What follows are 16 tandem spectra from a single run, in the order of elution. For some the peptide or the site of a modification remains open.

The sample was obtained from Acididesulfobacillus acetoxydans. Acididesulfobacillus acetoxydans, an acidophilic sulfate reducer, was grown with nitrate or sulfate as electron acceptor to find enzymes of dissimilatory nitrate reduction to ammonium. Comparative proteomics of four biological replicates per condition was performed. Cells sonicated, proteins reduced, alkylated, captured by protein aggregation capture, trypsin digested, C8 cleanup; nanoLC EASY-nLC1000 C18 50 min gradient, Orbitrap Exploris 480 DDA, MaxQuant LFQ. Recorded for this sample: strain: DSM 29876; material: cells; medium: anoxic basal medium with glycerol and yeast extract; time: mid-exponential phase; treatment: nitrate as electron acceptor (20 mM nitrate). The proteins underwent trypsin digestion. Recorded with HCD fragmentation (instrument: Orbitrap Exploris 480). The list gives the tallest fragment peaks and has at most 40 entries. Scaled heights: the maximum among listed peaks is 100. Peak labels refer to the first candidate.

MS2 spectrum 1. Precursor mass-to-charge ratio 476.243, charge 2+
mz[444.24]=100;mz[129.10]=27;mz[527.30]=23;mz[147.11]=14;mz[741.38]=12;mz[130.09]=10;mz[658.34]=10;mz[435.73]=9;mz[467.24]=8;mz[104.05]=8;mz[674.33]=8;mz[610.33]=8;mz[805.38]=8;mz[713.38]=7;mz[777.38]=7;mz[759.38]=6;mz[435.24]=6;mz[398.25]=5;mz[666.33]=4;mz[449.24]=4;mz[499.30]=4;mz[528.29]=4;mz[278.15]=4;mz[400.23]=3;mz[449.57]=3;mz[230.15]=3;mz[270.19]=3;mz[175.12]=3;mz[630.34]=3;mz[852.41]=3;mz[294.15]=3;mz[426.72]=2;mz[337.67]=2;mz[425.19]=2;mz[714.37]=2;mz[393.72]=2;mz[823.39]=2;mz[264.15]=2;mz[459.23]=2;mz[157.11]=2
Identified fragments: 147.11 = y1 +K, 278.15 = y2 +M, 425.19 = y3 +M(+15.99), 270.19 = b2 +RL, 398.25 = b3 +Q, 527.30 = b4 +E, 264.15 = b4 2+, 674.33 = b5 +M(+15.99), 337.67 = b5 2+, 805.38 = b6 +M, 129.10 = y1-H2O, 130.09 = y1-NH3, 610.33 = b5-CH4SO, 741.38 = b6-CH4SO, 499.30 = a4, 777.38 = a6, 444.24 = parent-CH4SO 2+, 467.24 = parent-H2O 2+, 104.05 = immonium M
Assignment: RLQEM(+15.99)MK 90% or RLQEMM(+15.99)K 5%
Elemental formula: C38H70N12O12S2; Bonds covered: 5 of 6; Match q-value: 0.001; Neutral mass: 950.471 Da

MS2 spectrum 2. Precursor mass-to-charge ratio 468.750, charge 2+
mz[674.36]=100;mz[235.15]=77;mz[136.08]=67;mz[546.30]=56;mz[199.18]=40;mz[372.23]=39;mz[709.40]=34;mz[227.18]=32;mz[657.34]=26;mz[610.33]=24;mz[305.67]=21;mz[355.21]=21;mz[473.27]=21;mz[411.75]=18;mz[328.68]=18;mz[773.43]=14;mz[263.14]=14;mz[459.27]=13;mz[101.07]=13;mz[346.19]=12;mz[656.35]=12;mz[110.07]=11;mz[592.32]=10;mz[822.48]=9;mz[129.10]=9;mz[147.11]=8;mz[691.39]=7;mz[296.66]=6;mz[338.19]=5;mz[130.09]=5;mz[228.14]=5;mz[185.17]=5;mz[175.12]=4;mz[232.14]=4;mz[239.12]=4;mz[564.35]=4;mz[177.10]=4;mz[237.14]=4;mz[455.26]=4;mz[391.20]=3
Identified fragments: 175.12 = y1 +R, 232.14 = y2 +G, 346.19 = y3 +N, 459.27 = y4 +L, 546.30 = y5 +S, 674.36 = y6 +Q, 773.43 = y7 +V, 263.14 = b2 +YV, 391.20 = b3 +Q, 656.35 = y6-H2O, 657.34 = y6-NH3, 328.68 = y6-H2O 2+, 235.15 = a2, 228.14 = int(VQ), 101.07 = immonium Q, 136.08 = immonium Y
Assignment: YVQSLNGR 99%
Elemental formula: C40H65N13O13; Bonds covered: 7 of 7; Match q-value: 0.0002; Neutral mass: 935.485 Da
Likely co-fragmented peptide: ILVHTPGAK, charge 2, m/z 468.29; its peaks: 147.11 = y1, 227.18 = b2, 372.23 = y4, 473.27 = y5, 564.35 = b5, 610.33 = y6, 709.40 = y7, 822.48 = y8

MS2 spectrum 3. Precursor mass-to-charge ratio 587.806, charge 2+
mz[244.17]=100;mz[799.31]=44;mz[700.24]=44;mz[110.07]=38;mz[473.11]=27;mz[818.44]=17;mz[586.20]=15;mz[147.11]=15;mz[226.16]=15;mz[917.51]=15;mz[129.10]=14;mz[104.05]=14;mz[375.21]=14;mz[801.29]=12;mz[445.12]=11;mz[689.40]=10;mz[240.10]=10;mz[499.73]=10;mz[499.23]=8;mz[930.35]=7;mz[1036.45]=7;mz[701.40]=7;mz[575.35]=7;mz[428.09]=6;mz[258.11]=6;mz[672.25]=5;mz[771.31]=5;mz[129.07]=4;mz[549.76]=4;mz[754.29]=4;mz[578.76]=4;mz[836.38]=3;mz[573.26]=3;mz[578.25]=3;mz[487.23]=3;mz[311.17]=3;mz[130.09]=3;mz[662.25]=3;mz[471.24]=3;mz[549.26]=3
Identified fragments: 575.35 = y5, 689.40 = y6 +N, 818.44 = y7 +E, 917.51 = y8 +V, 258.11 = b2 +EQ, 240.10 = b2-H2O
Assignment: EQVENSSLIR 90%
Elemental formula: C48H83N15O19; Bonds covered: 4 of 9; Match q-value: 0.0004; Neutral mass: 1173.597 Da

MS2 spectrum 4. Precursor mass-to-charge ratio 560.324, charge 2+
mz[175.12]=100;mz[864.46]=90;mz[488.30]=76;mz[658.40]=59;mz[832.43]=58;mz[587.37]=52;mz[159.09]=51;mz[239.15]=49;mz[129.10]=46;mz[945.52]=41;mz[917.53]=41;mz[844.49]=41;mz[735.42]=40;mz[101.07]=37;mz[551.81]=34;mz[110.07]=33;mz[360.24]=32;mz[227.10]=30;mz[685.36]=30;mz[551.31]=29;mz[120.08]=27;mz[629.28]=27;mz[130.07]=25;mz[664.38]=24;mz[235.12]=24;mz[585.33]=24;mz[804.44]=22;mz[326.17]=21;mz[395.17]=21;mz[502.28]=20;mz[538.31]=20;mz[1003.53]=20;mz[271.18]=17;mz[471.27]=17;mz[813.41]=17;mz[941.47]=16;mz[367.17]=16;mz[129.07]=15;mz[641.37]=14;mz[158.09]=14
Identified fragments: 175.12 = y1 +R, 664.38 = y6, 735.42 = y7 +A, 864.46 = y8 +E, 685.36 = b7, 832.43 = b8 +F, 945.52 = b9 +L, 158.09 = y1-NH3, 271.18 = y2-NH3, 1003.53 = y9-NH3, 502.28 = y9-NH3 2+, 239.15 = b2-NH3, 804.44 = a8, 917.53 = a9, 551.31 = parent-H2O 2+, 551.81 = parent-NH3 2+, 120.08 = immonium F
Assignment: VREAGATFLR 99%
Elemental formula: C49H82N16O14; Bonds covered: 6 of 9; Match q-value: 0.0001; Neutral mass: 1118.633 Da
Likely co-fragmented peptide: GAEHPHLAQKPEVWAVQGKR, charge 4, m/z 560.31; its peaks: 129.07 = b2, 360.24 = y3, 395.17 = b4, 488.30 = y4, 587.37 = y5, 629.28 = b6, 658.40 = y6, 844.49 = y7

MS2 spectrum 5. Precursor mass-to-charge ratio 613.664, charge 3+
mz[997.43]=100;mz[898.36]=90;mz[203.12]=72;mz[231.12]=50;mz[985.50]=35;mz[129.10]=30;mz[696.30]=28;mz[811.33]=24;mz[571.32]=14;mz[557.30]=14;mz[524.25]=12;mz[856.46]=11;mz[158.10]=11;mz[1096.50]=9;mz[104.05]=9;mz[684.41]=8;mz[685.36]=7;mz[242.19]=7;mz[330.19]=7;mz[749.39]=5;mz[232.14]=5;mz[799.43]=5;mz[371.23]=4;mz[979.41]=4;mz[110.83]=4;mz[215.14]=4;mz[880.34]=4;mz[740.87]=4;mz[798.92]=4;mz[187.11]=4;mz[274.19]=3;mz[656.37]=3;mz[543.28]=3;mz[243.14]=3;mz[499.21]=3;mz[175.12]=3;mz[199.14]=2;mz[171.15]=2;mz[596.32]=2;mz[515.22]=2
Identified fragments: 685.36 = y12 2+, 749.39 = y13 2+ +Q, 798.92 = y14 2+ +V, 243.14 = b2 +EL, 129.10 = y1-H2O, 740.87 = y13-NH3 2+, 215.14 = a2
Assignment: ELVQGTLAHRTEIDEK 60%
Neutral mass: 1837.970 Da
Likely co-fragmented peptide: LKEGDIPAEVR, charge 2, m/z 613.84; its peaks: 175.12 = y1, 242.19 = b2, 274.19 = y2, 371.23 = b3, 543.28 = b5, 571.32 = y5, 656.37 = b6, 799.43 = y7, 856.46 = y8, 985.50 = y9

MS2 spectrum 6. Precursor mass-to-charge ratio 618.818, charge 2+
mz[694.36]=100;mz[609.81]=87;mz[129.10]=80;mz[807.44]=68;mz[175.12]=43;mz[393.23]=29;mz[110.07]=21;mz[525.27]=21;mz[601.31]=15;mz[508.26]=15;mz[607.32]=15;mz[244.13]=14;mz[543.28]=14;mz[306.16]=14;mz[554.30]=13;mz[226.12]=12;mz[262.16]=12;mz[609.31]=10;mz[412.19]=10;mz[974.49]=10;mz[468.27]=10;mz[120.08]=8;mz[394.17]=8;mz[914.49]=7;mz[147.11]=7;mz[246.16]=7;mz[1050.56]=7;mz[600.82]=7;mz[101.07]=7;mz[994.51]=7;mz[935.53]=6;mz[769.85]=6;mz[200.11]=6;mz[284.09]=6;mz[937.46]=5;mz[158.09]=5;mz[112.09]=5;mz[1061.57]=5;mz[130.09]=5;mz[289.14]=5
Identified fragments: 175.12 = y1 +R, 246.16 = y2 +A, 393.23 = y3 +F, 508.26 = y4 +D, 607.32 = y5 +V, 694.36 = y6 +S, 807.44 = y7 +L, 935.53 = y8 +K, 468.27 = y8 2+, 1050.56 = y9 +D, 554.30 = y10 2+ +G, 543.28 = b5, 158.09 = y1-NH3, 284.09 = b3-H2O, 412.19 = b4-H2O, 525.27 = b5-H2O, 609.81 = parent-H2O 2+, 244.13 = int(DK), 112.09 = immonium R-NH3, 120.08 = immonium F
Assignment: EGDKLSVDFAR 99%
Elemental formula: C53H85N15O19; Bonds covered: 10 of 10; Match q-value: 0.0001; Neutral mass: 1235.621 Da

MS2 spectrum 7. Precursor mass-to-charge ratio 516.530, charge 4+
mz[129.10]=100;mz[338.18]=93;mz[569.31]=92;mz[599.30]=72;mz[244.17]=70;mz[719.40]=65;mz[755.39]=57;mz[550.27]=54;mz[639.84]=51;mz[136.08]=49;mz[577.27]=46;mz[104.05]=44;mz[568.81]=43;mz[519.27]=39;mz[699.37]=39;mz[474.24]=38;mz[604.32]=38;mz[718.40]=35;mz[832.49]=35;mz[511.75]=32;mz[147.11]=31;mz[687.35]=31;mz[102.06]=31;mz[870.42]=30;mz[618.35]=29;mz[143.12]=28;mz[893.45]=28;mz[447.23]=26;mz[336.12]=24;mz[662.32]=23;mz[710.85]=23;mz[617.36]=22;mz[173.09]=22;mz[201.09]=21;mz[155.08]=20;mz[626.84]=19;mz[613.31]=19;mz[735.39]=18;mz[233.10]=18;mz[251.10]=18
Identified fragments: 569.31 = y9 2+, 699.37 = b7, 102.06 = immonium E
Assignment: KAAGLEELNPSVWHKEVR 60%
Neutral mass: 2062.091 Da

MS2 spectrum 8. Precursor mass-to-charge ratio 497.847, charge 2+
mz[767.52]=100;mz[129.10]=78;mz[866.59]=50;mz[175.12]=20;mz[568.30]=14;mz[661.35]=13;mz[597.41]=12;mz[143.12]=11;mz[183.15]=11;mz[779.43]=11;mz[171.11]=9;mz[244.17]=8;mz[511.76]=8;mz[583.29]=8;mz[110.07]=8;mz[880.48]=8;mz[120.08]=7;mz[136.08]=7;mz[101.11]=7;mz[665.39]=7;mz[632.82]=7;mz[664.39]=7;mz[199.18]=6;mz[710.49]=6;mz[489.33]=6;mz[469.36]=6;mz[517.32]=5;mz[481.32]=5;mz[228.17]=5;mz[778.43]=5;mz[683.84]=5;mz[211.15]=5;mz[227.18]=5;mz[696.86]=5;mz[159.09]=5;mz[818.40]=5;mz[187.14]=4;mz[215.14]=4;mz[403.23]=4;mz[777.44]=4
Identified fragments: 175.12 = y1 +R, 597.41 = y5, 710.49 = y6 +L, 767.52 = y7 +G, 866.59 = y8 +V, 228.17 = b2 +KV, 481.32 = y4-NH3, 211.15 = b2-NH3, 101.11 = a1, 489.33 = parent-NH3 2+, 143.12 = int(GL-CO), 171.11 = int(GL), 199.18 = int(IL-CO), 227.18 = int(IL)
Assignment: KVGLVPILR 99%
Elemental formula: C47H87N13O10; Bonds covered: 5 of 8; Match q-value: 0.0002; Neutral mass: 993.679 Da

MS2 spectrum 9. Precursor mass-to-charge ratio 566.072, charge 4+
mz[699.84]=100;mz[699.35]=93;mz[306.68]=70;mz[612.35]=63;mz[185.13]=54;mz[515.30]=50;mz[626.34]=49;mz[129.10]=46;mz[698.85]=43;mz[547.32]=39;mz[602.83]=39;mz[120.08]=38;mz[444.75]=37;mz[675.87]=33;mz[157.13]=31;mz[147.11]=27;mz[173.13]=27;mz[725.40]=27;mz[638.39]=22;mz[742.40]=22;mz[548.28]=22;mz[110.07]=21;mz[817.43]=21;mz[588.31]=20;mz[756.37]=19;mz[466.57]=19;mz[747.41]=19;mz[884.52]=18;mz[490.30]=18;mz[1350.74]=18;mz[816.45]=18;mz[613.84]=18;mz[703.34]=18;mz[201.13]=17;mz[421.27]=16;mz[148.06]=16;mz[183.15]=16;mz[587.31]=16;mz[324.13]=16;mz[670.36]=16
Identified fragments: 515.30 = y5, 612.35 = y6 +P, 306.68 = y6 2+, 756.37 = b7, 626.34 = b11 2+, 1350.74 = b12 +V, 675.87 = b12 2+, 725.40 = b13 2+ +V, 816.45 = b15-H2O 2+
Assignment: TPDLTEVRPELVVLSPGVSPR 90%
Elemental formula: C100H169N27O32; Bonds covered: 6 of 20; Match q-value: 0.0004; Neutral mass: 2260.259 Da

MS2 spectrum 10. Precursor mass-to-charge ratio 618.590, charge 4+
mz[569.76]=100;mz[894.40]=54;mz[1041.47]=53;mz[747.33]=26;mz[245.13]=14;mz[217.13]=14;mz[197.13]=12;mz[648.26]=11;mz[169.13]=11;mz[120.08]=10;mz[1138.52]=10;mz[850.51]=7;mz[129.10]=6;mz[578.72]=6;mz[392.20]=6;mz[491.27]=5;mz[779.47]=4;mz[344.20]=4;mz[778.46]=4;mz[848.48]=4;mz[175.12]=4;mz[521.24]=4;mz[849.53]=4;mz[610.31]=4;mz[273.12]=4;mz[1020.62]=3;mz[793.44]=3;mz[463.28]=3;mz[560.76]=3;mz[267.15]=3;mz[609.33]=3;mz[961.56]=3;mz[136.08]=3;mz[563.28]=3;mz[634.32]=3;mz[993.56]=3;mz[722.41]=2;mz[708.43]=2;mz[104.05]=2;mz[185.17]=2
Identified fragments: 129.10 = y1-H2O, 197.13 = b2-H2O, 104.05 = immonium M
Assignment: LTHIVQGPISAEVIALDHEGMLK 60%
Neutral mass: 2470.331 Da

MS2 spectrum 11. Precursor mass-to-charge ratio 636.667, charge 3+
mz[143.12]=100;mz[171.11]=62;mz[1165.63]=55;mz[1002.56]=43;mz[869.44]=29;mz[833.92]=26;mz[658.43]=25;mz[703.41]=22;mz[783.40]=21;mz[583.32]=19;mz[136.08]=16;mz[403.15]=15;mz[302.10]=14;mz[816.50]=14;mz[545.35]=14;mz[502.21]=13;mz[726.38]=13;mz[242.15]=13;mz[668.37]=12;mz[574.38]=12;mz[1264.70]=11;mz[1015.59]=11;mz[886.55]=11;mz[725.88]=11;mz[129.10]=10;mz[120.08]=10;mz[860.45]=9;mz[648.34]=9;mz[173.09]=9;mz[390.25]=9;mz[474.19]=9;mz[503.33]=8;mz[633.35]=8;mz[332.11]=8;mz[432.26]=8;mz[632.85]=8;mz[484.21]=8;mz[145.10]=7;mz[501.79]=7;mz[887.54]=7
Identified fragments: 390.25 = y3 +SRK, 503.33 = y4 +L, 703.41 = y6 +EA, 816.50 = y7 +I, 1002.56 = y9 +GE, 501.79 = y9 2+, 1165.63 = y10 +Y, 583.32 = y10 2+, 1264.70 = y11 +V, 632.85 = y11 2+, 668.37 = y12 2+ +A, 725.88 = y13 2+ +D, 783.40 = y14 2+ +D, 833.92 = y15 2+ +T, 869.44 = y16 2+ +A, 171.11 = b2 +GL, 242.15 = b3 +A, 129.10 = y1-H2O, 143.12 = a2, 145.10 = int(AT-CO), 173.09 = int(AT), 302.10 = int(DDA), 332.11 = int(TDD), 403.15 = int(ATDD), 136.08 = immonium Y, 633.35 = y11 2+ 13C, 726.38 = y13 2+ 13C
Assignment: GLATDDAVYGEIEALSRK 99%
Elemental formula: C82H134N22O30; Bonds covered: 12 of 17; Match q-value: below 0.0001; Neutral mass: 1906.979 Da
Likely co-fragmented peptide: SGIEDIIIVTGR, charge 2, m/z 636.87; its peaks: 432.26 = y4, 545.35 = y5, 658.43 = y6, 1015.59 = y9

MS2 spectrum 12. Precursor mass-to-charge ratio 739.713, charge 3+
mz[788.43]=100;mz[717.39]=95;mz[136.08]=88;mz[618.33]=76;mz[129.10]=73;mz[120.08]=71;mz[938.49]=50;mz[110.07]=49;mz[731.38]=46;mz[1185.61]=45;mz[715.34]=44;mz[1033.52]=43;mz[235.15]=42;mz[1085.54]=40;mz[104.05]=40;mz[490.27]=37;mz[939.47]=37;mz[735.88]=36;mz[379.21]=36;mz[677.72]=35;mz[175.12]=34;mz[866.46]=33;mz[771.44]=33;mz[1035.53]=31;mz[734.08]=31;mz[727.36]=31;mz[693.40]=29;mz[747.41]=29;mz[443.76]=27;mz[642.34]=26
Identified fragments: 175.12 = y1 +R, 490.27 = y4 +DLS, 618.33 = y5 +Q, 717.39 = y6 +V, 788.43 = y7 +A, 1033.52 = y9 +NM, 938.49 = b8, 1085.54 = b9 +F, 715.34 = b12 2+ +VNM, 235.15 = a2, 379.21 = int(LQH), 104.05 = immonium M, 110.07 = immonium H, 120.08 = immonium F, 136.08 = immonium Y
Assignment: YVLQHPAEFVNMAVQDLSR 90%
Elemental formula: C99H153N27O29S; Bonds covered: 8 of 18; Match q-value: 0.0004; Neutral mass: 2216.117 Da

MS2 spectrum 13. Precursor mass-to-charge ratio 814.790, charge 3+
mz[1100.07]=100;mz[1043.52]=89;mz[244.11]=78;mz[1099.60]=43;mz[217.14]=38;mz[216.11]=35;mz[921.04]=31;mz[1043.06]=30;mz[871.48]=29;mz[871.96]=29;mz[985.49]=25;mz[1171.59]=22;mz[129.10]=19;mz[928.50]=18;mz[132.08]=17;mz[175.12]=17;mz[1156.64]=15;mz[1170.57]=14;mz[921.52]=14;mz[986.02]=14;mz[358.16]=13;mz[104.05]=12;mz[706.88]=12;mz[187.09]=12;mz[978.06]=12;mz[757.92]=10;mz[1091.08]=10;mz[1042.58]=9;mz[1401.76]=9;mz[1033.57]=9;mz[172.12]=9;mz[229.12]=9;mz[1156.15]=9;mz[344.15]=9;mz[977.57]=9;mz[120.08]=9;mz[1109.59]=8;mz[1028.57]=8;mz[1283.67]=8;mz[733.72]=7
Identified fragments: 1401.76 = y13, 757.92 = y14 2+ +I, 871.48 = y16 2+ +NL, 921.04 = y17 2+ +V, 977.57 = y18 2+ +L, 1099.60 = y20 2+ +DE, 1156.15 = y21 2+ +L, 928.50 = b8, 129.10 = y1-H2O, 1033.57 = y19-NH3 2+, 1091.08 = y20-NH3 2+, 217.14 = a2, 358.16 = int(LDE), 104.05 = immonium M, 978.06 = y18 2+ 13C, 1156.64 = y21 2+ 13C
Assignment: MLDELVNLIADLKEKEAVEAAK 90%
Elemental formula: C107H184N26O36S; Bonds covered: 7 of 21; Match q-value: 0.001; Neutral mass: 2441.348 Da

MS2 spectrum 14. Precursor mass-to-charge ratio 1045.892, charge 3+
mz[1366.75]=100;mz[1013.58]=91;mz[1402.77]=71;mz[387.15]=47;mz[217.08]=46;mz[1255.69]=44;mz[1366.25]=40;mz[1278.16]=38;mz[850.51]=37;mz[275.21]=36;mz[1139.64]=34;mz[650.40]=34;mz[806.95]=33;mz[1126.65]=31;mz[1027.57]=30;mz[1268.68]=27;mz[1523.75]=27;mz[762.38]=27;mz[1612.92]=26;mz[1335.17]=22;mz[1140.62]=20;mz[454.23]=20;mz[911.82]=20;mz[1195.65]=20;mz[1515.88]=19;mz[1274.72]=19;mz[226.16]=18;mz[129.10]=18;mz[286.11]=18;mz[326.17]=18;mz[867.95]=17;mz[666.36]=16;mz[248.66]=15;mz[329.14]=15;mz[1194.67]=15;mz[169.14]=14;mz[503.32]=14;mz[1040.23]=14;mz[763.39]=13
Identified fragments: 275.21 = y2 +KK, 503.32 = y4 +LD, 650.40 = y5 +F, 850.51 = y7 +SL, 1013.58 = y8 +Y, 1126.65 = y9 +I, 1255.69 = y10 +E, 1402.77 = y11 +F, 1515.88 = y12 +L, 1612.92 = y13 +P, 806.95 = y13 2+, 1139.64 = y20 2+, 1366.25 = y24 2+, 217.08 = b2 +TD, 1523.75 = b15, 762.38 = b15 2+, 129.10 = y1-H2O, 1194.67 = y21-H2O 2+, 286.11 = b3-H2O, 387.15 = b4-H2O, 1040.23 = parent-NH3 3+, 226.16 = int(PK), 326.17 = int(PVE), 454.23 = int(PVEQ), 1366.75 = y24 2+ 13C
Assignment: TDSTPVEQPKPTAGNPLFEIYSLFLDKK 90%
Elemental formula: C144H223N33O45; Bonds covered: 13 of 27; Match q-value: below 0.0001; Neutral mass: 3134.654 Da

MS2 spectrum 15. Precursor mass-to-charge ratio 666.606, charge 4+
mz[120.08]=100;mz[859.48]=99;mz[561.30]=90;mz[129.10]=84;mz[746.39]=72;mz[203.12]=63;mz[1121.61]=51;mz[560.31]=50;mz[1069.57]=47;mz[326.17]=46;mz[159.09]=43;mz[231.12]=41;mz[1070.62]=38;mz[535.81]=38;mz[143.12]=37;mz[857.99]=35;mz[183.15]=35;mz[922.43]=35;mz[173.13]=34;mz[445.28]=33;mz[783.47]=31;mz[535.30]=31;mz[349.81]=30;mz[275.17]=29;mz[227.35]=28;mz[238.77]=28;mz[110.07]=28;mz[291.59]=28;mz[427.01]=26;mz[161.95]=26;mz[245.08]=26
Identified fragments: 275.17 = y2 +QK, 445.28 = y4 +AV, 560.31 = y5 +D, 746.39 = y6 +W, 859.48 = y7 +L, 535.30 = y9 2+ +PI, 231.12 = b2 +MV, 922.43 = b8, 129.10 = y1-H2O, 203.12 = a2, 326.17 = int(PVE), 120.08 = immonium F, 159.09 = immonium W
Assignment: MVYGEDKVPVESFLPILWDAVQK 90%
Elemental formula: C125H191N27O35S; Bonds covered: 8 of 22; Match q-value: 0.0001; Neutral mass: 2662.395 Da

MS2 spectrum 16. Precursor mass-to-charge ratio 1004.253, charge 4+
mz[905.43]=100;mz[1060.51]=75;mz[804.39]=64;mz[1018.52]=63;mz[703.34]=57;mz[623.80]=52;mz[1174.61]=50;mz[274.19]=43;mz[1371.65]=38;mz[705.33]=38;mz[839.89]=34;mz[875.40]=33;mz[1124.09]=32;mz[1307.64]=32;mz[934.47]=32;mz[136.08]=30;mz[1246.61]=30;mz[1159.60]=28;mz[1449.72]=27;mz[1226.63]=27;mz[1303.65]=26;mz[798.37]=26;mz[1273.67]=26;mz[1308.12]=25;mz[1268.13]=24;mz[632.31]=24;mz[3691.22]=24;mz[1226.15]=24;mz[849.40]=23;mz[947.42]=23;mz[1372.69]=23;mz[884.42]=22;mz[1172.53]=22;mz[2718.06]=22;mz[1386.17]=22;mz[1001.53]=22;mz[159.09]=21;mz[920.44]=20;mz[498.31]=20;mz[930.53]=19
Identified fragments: 274.19 = y2 +VR, 632.31 = y5 +NED, 703.34 = y6 +A, 804.39 = y7 +T, 905.43 = y8 +T, 1018.52 = y9 +L, 1174.61 = y11 +GV, 1273.67 = y12 +V, 1124.09 = y21 2+, 1159.60 = y22 2+ +A, 1060.51 = b10, 1246.61 = b11 +W, 623.80 = b11 2+, 705.33 = b12 2+ +Y, 798.37 = b14 2+ +AD, 839.89 = b15-H2O 2+, 875.40 = b16-H2O 2+, 136.08 = immonium Y, 159.09 = immonium W
Assignment: IPENPHDSAVWYADTAAEFEVKAAQVGVLTTANEDVR 90%
Elemental formula: C177H269N47O60; Bonds covered: 14 of 36; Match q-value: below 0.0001; Neutral mass: 4012.983 Da